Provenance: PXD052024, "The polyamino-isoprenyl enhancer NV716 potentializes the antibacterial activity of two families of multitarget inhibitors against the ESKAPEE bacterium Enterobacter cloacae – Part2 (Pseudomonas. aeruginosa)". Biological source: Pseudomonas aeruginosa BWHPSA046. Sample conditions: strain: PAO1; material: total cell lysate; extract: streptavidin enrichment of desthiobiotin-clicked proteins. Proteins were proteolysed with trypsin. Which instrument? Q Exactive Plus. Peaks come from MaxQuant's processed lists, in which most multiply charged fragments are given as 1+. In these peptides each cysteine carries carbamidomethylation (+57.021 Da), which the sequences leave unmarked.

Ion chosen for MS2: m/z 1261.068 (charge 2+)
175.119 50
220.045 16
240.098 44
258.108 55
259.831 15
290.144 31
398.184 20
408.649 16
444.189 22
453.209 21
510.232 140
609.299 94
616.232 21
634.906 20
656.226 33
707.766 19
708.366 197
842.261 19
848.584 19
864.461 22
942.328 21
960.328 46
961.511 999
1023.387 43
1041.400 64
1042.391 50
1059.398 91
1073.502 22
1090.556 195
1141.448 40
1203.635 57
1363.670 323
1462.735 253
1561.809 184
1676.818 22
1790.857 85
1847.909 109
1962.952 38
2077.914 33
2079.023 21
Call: EQWDDGNN(deam)VVCLEPGVVVGYDR (very likely); alternatively EQWDDGN(deam)NVVCLEPGVVVGYDR (long shot)
These differ only in where the modification sits.
Elemental formula: C108H161N29O39S; Calculated monoisotopic mass: 2520.1227 Da; Backbone bonds with an ion: 19 of 21; Species: Pseudomonas aeruginosa
Peaks accounted for, assuming the first: 175.12: y1, 240.10: b2-H2O, 258.11: b2, 290.14: y2, 444.19: b3, 453.21: y3, 510.23: y4, 609.30: y5, 656.23: b5-H2O, 708.37: y6, 864.46: y8, 942.33: b8-H2O, 960.33: b8, 961.51: y9, 1041.40: b9-H2O, 1042.39: b9-NH3, 1059.40: b9, 1090.56: y10, 1141.45: b10-NH3, 1203.64: y11, 1363.67: y12, 1462.74: y13, 1561.81: y14, 1676.82: y15, 1790.86: y16, 1847.91: y17, 1962.95: y18, 2077.91: y19